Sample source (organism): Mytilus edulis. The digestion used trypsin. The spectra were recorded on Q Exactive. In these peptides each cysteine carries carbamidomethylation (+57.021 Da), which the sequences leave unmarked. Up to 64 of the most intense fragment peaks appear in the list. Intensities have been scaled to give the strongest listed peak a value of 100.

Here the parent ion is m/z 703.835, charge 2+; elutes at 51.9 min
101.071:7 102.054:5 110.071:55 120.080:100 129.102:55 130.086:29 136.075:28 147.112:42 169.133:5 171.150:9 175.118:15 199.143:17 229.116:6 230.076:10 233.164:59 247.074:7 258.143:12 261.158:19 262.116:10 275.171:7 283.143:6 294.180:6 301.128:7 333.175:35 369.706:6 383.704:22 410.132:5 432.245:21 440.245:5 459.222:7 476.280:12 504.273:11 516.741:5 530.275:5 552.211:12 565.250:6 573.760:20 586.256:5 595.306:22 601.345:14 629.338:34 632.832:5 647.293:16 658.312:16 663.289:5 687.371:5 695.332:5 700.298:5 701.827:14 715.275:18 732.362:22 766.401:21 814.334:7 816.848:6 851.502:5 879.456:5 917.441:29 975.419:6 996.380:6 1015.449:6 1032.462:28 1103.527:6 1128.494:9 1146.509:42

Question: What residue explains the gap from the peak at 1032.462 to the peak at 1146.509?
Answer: Spacing 114.047 -> asparagine (N), residue mass 114.043.

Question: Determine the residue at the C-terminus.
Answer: K (lysine).

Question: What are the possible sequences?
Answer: {"LFNDGQHYVGEK": "high, 99%"}

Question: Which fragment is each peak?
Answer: 147.112 [y1], 333.175 [y3], 432.245 [y4], 595.306 [y5], 732.362 [y6], 917.441 [y8], 459.222 [y8++], 1032.462 [y9], 516.741 [y9++], 1146.509 [y10], 573.760 [y10++], 647.293 [y11++], 261.158 [b2], 975.419 [b8], 129.102 [y1-H2O], 130.086 [y1-NH3], 258.143 [y2-H2O], 1015.449 [y9-NH3], 1128.494 [y10-H2O], 565.250 [y10-NH3++], 233.164 [a2], 230.076 [internal-ND], 262.116 [internal-FN], 301.128 [internal-HY], 101.071 [Imm-Q], 102.054 [Imm-E], 110.071 [Imm-H], 120.080 [Imm-F], 136.075 [Imm-Y]

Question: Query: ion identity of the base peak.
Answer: At m/z 120.080: Imm-F, corresponding to the immonium ion of phenylalanine.

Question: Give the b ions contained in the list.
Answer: b2 and b8.